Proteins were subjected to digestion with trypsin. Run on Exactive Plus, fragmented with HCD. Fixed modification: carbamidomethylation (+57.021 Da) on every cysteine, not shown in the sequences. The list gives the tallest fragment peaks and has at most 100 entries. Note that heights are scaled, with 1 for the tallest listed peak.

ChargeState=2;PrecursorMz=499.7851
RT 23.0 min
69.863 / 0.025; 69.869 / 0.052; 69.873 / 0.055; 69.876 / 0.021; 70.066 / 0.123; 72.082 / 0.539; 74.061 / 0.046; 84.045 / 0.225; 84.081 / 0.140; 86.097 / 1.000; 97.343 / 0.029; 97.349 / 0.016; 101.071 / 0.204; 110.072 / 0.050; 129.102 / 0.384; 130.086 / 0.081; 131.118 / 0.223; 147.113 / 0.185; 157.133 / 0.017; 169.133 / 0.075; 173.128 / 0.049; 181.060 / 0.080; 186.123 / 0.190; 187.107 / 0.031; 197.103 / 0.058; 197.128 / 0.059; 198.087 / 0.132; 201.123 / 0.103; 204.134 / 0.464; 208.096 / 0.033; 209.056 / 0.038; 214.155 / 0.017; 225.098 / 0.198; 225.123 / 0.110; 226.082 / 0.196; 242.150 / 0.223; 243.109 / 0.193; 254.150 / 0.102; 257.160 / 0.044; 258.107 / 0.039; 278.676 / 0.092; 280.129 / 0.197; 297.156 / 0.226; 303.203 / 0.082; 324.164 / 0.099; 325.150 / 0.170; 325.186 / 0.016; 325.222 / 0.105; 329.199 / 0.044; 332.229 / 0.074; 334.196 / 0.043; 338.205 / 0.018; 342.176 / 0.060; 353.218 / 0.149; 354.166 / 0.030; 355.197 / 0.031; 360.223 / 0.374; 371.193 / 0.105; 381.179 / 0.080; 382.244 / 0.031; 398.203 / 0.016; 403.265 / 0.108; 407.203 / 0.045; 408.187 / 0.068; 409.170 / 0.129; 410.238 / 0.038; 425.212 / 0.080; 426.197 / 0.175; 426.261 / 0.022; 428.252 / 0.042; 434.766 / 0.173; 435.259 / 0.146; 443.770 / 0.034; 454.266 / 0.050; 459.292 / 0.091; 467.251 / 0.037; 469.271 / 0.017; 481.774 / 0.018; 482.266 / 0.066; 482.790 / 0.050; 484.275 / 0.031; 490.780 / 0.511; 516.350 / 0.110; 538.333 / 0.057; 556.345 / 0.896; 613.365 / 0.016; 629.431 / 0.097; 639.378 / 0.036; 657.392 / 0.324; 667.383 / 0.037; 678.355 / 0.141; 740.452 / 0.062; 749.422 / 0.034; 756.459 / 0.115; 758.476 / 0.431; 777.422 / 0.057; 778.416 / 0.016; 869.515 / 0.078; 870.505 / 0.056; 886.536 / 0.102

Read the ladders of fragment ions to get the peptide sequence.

The neutral mass of the precursor (m/z 499.7851, 2+) is 997.556 Da.

y fragments, read from the C-terminus, starting with one water and one proton (19.018):
y1 147.113: +128.095 = K
y2 204.134: +57.021 = G
y3 303.203: +99.069 = V
y4 360.223: +57.020 = G
y5 459.292: +99.069 = V
y6 556.345: +97.053 = P
y7 657.392: +101.047 = T
y8 756.459: +99.067 = V
y9 870.505: +114.046 = N
Whole peptide (MH+) minus the last y ion: 128.06 = Q

Reading from the N-terminal end, the b series starts at a proton (1.007):
b2 243.109: +242.102 = a gap that may be N + Q (this step gives no order)
b3 342.176: +99.067 = V

The peptide in the match is QNVTPVGVGK, at 997.556 Da by calculation.

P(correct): 99%
Labelled peaks:
ion	m/z
immonium P	70.066
immonium V	72.082
immonium T	74.061
immonium Q-NH3	84.045
immonium K-NH3	84.081
a1	101.071
y1-H2O	129.102
y1-NH3	130.086
y1	147.113
PV-CO internal	169.133
VT-CO internal	173.128
y2-H2O	186.123
y2-NH3	187.107
PV internal	197.128
VT internal	201.123
y2	204.134
b2-H2O	225.098
b2-NH3	226.082
b2	243.109
PVG internal	254.150
y6++	278.676
y3	303.203
b3-H2O	324.164
b3-NH3	325.150
y7++	329.199
b3	342.176
PVGV internal	353.218
TPVG internal	355.197
y4	360.223
PVGVG internal	410.238
b4-H2O	425.212
b4-NH3	426.197
y5	459.292
precursor-H2O++	490.780
y6	556.345
y7-H2O	639.378
y7	657.392
b7-H2O	678.355
y8	756.459
b8-H2O	777.422
y9	870.505
Further peaks fit a co-eluting peptide: IQEILAGKK (2+, m/z 500.31): b2 242.150, y3 332.229, b3 371.193, y4 403.265, b4 484.275, y5 516.350, y6 629.431, y7 758.476, y8 886.536